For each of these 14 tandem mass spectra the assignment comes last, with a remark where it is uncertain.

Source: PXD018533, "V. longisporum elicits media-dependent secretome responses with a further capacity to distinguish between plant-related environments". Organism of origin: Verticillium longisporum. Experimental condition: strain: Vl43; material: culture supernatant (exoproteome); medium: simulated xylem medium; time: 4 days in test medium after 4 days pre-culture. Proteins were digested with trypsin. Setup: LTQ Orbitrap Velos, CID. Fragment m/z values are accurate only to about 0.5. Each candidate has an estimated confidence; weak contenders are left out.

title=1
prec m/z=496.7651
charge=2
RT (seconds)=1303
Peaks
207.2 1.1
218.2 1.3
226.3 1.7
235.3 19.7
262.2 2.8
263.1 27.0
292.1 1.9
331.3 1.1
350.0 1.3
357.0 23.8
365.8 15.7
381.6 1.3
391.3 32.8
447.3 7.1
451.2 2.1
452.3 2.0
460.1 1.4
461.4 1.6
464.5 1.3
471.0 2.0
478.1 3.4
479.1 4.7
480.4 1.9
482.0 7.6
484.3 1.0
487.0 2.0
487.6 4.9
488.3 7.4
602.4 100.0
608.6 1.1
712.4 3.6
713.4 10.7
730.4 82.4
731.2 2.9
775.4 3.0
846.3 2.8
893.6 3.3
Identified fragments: y2 +AK 218.2 | y5 +PC(pam)L 602.4 | y6 +Q 730.4 | y6 2+ 365.8 | y7 +Y 893.6 | y7 2+ 447.3 | b2 +VY 263.1 | b3 +Q 391.3 | b6 +PC(pam)L 775.4 | b7 +A 846.3 | y6-H2O 712.4 | y6-NH3 713.4 | a2 235.3 | y6 M+1 731.2
Top hit: VYQPC(pam)LAK
Confidence in the match: 0.75

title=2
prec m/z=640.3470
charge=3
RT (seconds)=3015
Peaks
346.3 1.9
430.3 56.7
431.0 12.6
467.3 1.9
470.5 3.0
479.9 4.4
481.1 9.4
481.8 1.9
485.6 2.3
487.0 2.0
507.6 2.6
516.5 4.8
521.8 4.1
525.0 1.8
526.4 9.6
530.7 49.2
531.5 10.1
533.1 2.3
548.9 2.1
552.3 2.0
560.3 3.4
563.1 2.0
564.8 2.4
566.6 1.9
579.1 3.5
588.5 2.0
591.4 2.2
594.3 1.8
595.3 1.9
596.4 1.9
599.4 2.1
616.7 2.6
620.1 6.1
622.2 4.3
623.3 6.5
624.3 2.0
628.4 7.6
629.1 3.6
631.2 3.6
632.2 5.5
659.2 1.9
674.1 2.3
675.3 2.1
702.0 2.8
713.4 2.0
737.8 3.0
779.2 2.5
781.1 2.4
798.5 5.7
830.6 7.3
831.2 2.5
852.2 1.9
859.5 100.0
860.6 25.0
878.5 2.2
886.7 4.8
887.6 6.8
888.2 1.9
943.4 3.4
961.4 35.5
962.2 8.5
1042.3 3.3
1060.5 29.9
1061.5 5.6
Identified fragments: y7 859.5 | y7 2+ 430.3 | b10 961.4 | b10 2+ 481.1 | b11 +V 1060.5 | b11 2+ 530.7 | y7 M+1 860.6 | b10 M+1 962.2 | b11 M+1 1061.5
Top hit: PVGLTGGTDYVPFQQVIK
Confidence in the match: 0.90
PTMs: none

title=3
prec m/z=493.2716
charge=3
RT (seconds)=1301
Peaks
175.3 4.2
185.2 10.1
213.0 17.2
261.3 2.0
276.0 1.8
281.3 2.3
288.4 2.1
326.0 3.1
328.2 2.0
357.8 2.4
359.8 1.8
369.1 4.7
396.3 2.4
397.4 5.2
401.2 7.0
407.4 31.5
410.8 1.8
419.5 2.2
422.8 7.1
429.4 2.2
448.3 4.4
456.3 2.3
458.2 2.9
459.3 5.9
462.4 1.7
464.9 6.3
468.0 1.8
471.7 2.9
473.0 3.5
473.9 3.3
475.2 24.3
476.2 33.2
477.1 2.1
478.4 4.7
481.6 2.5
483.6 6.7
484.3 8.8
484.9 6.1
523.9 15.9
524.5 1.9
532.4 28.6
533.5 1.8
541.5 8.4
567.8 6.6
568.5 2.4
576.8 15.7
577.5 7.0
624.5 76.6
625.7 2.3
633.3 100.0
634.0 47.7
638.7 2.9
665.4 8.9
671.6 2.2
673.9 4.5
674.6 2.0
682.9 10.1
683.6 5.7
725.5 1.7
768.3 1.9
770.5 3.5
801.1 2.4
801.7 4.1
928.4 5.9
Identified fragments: y4 448.3 | y6 2+ +HE 357.8 | y7 2+ +V 407.4 | y8 +D 928.4 | y8 2+ 464.9 | y9 2+ +H(ox) 541.5 | y10 2+ +A 576.8 | y11 2+ +L 633.3 | y12 2+ +V 682.9 | b2 +IV 213.0 | b4 +LA 397.4 | b6 +H(ox)D 665.4 | y11-H2O 2+ 624.5 | a2 185.2 | y9-H2O 2+ or b5-H2O 532.4
Top hit: IVLAH(ox)DVHETTVK
Confidence in the match: 0.90
PTMs: oxidation on H5

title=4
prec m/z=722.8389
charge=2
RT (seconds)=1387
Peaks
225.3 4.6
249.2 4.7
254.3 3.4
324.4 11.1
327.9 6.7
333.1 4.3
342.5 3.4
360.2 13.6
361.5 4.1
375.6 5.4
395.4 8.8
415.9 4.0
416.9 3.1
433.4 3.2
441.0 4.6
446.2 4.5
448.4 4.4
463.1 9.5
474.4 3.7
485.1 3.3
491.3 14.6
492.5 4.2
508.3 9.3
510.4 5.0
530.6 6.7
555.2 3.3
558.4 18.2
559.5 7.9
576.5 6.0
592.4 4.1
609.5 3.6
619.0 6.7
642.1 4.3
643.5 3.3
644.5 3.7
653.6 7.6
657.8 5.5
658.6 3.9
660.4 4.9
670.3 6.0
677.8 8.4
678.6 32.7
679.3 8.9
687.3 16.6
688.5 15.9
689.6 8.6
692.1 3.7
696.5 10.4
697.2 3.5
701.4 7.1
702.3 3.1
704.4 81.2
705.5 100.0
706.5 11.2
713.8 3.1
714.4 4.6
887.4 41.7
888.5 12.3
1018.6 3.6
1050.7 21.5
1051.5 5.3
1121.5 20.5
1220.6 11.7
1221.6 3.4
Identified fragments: y4 433.4 | y8 887.4 | y9 +Y 1050.7 | y10 +A 1121.5 | y11 +V 1220.6 | b2 +SH 225.3 | b3 +V 324.4 | b4 +A 395.4 | b5 +Y 558.4 | b5 M+1 559.5 | y8 M+1 888.5 | y9 M+1 1051.5 | y11 M+1 1221.6
Top hit: SHVAYPDELNN(deam)GK
Confidence in the match: 0.75
Close rivals: SHVAYPDELN(deam)NGK 0.15
Positional isomers that this scan does not fully resolve.

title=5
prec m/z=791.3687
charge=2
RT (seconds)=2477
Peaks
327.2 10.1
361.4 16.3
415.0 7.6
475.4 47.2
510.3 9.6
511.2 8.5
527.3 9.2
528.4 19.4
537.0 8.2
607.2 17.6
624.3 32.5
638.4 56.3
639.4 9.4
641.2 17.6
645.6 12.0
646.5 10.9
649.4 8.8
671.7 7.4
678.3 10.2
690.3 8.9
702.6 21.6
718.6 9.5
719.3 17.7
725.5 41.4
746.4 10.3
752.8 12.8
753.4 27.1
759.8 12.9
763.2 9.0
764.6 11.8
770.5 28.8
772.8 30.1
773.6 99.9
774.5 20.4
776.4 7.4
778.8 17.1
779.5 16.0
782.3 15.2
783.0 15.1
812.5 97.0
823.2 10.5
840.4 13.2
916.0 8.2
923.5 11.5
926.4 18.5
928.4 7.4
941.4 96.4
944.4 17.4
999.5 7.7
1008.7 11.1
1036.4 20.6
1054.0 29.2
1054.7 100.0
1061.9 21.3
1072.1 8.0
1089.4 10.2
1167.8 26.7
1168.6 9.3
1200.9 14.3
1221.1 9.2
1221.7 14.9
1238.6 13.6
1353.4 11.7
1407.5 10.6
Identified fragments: y2 +WR 361.4 | y3 +N 475.4 | y4 +Y 638.4 | y5 +S 725.5 | y6 +S 812.5 | y7 +Q(deam) 941.4 | y8 +L 1054.7 | y9 +L 1167.8 | y10 +A 1238.6 | b5 528.4 | b7 +LQ(deam) 770.5 | b9 +SS 944.4 | b11 +YN 1221.7 | b12 +W 1407.5 | y7-H2O 923.5 | b3-NH3 327.2 | b5-H2O 510.3 | b6-NH3 624.3 | b7-NH3 753.4 | b9-H2O 926.4 | precursor-H2O 2+ 782.3 | y4 M+1 639.4 | y9 M+1 1168.6
Top hit: NNDALLQ(deam)SSYNWR
Confidence in the match: 0.99
PTMs: deamidation on Q7

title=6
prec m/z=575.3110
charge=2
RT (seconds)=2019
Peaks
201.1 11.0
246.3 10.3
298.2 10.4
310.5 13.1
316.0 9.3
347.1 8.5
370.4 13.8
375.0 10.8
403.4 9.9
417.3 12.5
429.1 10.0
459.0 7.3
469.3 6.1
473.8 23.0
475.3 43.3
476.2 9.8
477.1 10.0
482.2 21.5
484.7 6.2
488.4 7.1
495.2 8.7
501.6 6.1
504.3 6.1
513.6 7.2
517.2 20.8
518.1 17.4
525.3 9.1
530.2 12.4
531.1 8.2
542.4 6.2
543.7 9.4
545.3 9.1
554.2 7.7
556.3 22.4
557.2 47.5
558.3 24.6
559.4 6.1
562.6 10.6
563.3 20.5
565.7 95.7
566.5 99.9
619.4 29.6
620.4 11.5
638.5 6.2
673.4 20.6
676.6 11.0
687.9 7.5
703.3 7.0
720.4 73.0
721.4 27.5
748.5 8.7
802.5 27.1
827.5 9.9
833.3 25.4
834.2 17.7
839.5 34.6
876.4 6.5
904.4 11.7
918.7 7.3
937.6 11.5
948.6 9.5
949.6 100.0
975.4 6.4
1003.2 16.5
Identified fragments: y2 +VK 246.3 | y6 673.4 | y7 +E 802.5 | y8 +F 949.6 | y8 2+ 475.3 | b2 +VT 201.1 | b6 720.4 | b8 +AL 904.4 | y5-NH3 542.4 | b6-NH3 703.3 | a5 563.3 | a8 876.4 | precursor-H2O 2+ 566.5 | b6 M+1 721.4
Top hit: VTFENQ(deam)ALVK
Confidence in the match: 0.60
Close rivals: VTFEN(deam)QALVK 0.35
Positional isomers that this scan does not fully resolve.

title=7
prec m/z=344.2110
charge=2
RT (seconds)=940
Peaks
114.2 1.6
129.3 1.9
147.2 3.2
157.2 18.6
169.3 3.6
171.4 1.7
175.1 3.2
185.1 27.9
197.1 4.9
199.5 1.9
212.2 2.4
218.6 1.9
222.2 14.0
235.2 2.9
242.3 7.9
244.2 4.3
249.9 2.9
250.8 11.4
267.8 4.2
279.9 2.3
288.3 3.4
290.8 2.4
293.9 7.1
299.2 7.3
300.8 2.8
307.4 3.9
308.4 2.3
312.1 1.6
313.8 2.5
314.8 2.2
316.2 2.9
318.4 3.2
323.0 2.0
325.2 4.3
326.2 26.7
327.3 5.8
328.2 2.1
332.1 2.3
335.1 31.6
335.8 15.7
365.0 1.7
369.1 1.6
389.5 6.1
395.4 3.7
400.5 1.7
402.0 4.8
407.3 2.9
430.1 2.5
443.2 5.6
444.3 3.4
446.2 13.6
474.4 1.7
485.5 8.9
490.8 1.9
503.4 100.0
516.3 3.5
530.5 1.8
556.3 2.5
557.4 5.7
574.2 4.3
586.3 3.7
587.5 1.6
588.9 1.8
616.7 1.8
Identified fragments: y1 +R 175.1 | y2 +L 288.3 | y5 +ASG 503.4 | b2 +AL 185.1 | b4-H2O 325.2 | a2 or y1-H2O 157.2 | a6 or y5-H2O 485.5 | precursor-H2O 2+ 335.1
Top hit: ALASGLR
Confidence in the match: 0.25
Close rivals: ALGGTVR(me) 0.25
Different peptides fit this precursor.

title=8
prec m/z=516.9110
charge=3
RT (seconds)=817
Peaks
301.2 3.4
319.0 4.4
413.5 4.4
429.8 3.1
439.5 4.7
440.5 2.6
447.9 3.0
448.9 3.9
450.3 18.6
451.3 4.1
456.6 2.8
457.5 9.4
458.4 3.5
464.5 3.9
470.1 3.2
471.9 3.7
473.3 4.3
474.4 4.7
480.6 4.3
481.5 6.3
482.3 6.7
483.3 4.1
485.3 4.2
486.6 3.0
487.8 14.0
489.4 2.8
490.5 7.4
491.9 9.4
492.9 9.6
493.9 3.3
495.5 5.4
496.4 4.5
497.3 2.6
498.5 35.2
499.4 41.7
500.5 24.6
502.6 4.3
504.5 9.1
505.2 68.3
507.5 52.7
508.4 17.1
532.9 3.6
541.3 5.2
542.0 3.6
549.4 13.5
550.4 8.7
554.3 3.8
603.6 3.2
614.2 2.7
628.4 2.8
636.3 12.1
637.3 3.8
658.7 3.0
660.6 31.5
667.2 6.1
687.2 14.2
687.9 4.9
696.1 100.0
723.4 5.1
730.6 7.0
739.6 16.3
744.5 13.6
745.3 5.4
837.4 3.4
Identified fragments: y3 +QM(ox)R 450.3 | y4 +V 549.4 | y5 +S 636.3 | y6 +S 723.4 | y11 2+ 660.6 | y12 2+ +A 696.1 | y13 2+ +S 739.6 | b9 2+ 457.5 | b10-H2O 2+ 491.9 | y3 M+1 451.3 | y5 M+1 637.3
Top hit: ASANRPN(deam)NSSVQM(ox)R
Confidence in the match: 0.65
Close rivals: ASANRPNN(deam)SSVQM(ox)R 0.25; ASAN(deam)RPNNSSVQM(ox)R 0.10
Positional isomers that this scan does not fully resolve.

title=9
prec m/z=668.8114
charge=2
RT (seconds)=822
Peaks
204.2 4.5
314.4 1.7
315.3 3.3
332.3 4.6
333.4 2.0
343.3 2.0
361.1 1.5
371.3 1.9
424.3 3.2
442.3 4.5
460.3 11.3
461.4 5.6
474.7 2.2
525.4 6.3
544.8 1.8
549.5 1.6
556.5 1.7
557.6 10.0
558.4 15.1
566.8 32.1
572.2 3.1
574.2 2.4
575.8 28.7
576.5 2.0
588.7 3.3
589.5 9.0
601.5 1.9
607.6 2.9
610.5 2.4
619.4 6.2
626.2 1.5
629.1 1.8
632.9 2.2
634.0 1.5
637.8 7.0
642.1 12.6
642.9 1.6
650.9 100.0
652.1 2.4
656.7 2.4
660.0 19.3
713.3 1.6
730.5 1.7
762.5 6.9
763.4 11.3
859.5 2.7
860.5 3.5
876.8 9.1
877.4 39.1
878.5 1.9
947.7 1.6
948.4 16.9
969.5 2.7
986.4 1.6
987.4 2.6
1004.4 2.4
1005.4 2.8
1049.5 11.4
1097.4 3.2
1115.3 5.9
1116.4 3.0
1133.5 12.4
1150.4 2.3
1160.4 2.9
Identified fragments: y2 +GK 204.2 | y3 +Q 332.3 | y5 +GA 460.3 | y12 2+ 619.4 | b6 589.5 | b8 +C(cam)Q 877.4 | b10 +GA 1005.4 | b11 +Q 1133.5 | y3-NH3 315.3 | y5-H2O 442.3 | b6-NH3 572.2 | b8-H2O 859.5 | b8-NH3 860.5 | b10-H2O 987.4 | precursor-H2O 2+ 660.0 | b8 M+1 878.5
Top hit: VTTTAN(deam)C(cam)QGAQGK
Confidence in the match: 0.45
Close rivals: VTTTANC(cam)Q(deam)GAQGK 0.40; VTTTANC(cam)QGAQ(deam)GK 0.10
Positional isomers that this scan does not fully resolve.

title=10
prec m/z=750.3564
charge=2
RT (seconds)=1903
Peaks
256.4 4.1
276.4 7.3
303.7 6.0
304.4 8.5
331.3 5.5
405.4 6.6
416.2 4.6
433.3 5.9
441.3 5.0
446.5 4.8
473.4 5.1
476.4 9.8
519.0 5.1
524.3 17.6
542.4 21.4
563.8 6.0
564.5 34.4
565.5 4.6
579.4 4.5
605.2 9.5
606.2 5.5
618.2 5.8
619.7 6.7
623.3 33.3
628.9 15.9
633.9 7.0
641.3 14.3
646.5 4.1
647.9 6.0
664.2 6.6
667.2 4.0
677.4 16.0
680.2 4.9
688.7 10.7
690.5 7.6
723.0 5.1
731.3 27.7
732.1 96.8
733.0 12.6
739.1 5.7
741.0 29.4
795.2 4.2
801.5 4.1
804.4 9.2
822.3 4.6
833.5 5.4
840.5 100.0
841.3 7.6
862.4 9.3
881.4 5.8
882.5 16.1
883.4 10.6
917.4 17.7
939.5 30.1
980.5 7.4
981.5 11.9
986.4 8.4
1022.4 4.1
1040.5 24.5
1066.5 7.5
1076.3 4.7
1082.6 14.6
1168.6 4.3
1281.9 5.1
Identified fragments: y2 +ER 304.4 | y3 +E 433.3 | y4 +M 564.5 | y5 +I 677.4 | y6 +Y 840.5 | y7 +V 939.5 | y8 +T 1040.5 | y9 +Q 1168.6 | b4 331.3 | b10 1066.5 | y3-NH3 416.2 | b3-H2O 256.4 | b5-H2O 441.3 | b6-H2O 542.4 | b7-H2O 641.3 | b8-H2O 804.4 | b9-H2O 917.4 | precursor-H2O 2+ 741.0 | y4 M+1 565.5 | y6 M+1 841.3
Top hit: EGSGQTVYIMEER via the M+1 peak
Confidence in the match: 0.90
PTMs: none

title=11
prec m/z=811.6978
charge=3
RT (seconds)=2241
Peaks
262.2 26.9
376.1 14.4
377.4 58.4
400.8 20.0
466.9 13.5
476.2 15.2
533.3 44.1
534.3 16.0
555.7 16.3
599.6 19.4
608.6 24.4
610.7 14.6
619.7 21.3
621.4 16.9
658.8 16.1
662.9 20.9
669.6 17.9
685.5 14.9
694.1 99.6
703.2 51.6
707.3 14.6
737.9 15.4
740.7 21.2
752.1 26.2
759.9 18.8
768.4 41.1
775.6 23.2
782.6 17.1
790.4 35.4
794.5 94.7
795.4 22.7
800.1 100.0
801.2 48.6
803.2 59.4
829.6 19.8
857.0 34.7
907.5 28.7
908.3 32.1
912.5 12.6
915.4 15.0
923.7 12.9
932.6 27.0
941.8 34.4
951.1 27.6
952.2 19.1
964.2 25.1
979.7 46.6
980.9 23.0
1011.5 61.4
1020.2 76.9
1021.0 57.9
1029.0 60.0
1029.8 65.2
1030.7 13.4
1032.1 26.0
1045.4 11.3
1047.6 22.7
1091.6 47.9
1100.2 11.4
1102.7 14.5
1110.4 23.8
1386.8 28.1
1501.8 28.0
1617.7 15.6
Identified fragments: y2 +SR 262.2 | y3 +N(deam) 377.4 | y5 +GV 533.3 | y9 932.6 | y10 +D 1047.6 | y15 2+ 829.6 | b12 1386.8 | b12 2+ 694.1 | b13 +D 1501.8 | b15 2+ +NP 857.0 | b16 2+ +T 907.5 | b17 2+ +S 951.1 | b18 2+ +G 979.7 | b19 2+ +V 1029.0 | b19-H2O 2+ 1020.2 | y9 2+ or b9-H2O 2+ 466.9 | y5 M+1 534.3
Top hit: FGTGHIYSSC(cam)YLDNPTSGVN(deam)SR
Confidence in the match: 0.85
PTMs: carbamidomethylation on C10 and deamidation on N20

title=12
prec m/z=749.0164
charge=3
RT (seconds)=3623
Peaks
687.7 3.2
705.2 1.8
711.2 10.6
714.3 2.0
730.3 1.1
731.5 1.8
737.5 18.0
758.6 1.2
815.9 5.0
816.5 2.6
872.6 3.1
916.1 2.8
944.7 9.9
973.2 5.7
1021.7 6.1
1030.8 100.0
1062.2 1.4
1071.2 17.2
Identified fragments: y13 2+ 815.9 | y14 2+ +I 872.6 | y15 2+ +S 916.1 | y16 2+ +G 944.7 | y17 2+ +G 973.2 | y18 2+ +N(deam) 1030.8 | y19 3+ +A 711.2
Top hit: NAN(deam)GGSIDFVGTWSHYPFFK
Confidence in the match: 0.80

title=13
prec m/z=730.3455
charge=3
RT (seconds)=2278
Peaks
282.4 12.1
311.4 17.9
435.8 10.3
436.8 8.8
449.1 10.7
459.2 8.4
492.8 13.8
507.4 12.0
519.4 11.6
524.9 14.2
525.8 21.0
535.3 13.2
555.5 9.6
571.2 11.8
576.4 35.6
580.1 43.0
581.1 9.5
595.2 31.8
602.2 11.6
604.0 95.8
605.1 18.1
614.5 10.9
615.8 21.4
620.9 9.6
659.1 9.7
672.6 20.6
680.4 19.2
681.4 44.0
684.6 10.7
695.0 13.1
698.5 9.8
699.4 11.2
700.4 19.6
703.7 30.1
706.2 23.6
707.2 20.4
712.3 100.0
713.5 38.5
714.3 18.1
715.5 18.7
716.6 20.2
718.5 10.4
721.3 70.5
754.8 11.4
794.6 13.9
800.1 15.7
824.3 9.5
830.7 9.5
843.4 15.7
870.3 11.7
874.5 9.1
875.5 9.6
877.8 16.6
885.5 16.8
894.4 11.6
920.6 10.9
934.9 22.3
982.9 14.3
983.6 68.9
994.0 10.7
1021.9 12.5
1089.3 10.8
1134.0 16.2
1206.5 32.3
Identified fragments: y5 580.1 | y6 +T 681.4 | y10 2+ 555.5 | y11 +P 1206.5 | y11 2+ 604.0 | y17 2+ 894.4 | b5 602.2 | b6 +N 716.6 | b8 +PG 870.3 | b9 +L 983.6 | y8-H2O 875.5 | b6-NH3 699.4 | b13 2+ or b6-H2O 698.5 | y7 or y15 2+ 794.6 | y5 M+1 581.1
Top hit: LC(cam)EAQNPGLPSEVITC(cam)GESK
Confidence in the match: 0.90
PTMs: carbamidomethylation on C2 and carbamidomethylation on C16

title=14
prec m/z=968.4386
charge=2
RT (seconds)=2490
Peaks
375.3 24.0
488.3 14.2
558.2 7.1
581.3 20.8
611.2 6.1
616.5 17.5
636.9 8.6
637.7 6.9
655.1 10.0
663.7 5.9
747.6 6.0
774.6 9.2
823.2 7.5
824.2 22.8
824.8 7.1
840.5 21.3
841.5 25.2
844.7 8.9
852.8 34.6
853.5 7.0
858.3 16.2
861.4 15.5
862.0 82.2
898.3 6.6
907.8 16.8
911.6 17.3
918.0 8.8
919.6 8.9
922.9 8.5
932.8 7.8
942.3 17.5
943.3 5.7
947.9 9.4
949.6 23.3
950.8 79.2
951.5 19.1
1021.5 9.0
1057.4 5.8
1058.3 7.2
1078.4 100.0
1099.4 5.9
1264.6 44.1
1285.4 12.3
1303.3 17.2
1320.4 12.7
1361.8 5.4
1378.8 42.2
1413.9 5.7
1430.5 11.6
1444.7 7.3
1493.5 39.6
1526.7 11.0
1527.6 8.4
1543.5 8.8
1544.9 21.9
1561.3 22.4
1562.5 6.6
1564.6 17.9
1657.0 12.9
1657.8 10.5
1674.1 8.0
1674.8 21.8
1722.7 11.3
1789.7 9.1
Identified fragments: y3 +IDK 375.3 | y4 +I 488.3 | y5 +Q 616.5 | y7 +NM 861.4 | y8 +C(cam) 1021.5 | y9 +G 1078.4 | y10 +W 1264.6 | y11 +N 1378.8 | y12 +D 1493.5 | y13 +A 1564.6 | y15 +GT 1722.7 | y15 2+ 862.0 | y16 2+ +V 911.6 | b6 558.2 | b8 +NW 858.3 | b12 1320.4 | b15 +QII 1674.8 | b16 +D 1789.7 | y15-H2O 2+ 852.8 | b7-NH3 655.1 | b8-H2O 840.5 | b9-NH3 898.3 | b10-H2O 1057.4 | b10-NH3 1058.3 | b12-NH3 1303.3 | b13-H2O 1430.5 | b14-H2O 1543.5
Top hit: NVGTADNWGC(cam)NMQIIDK
Confidence in the match: 0.99
PTMs: carbamidomethylation on C10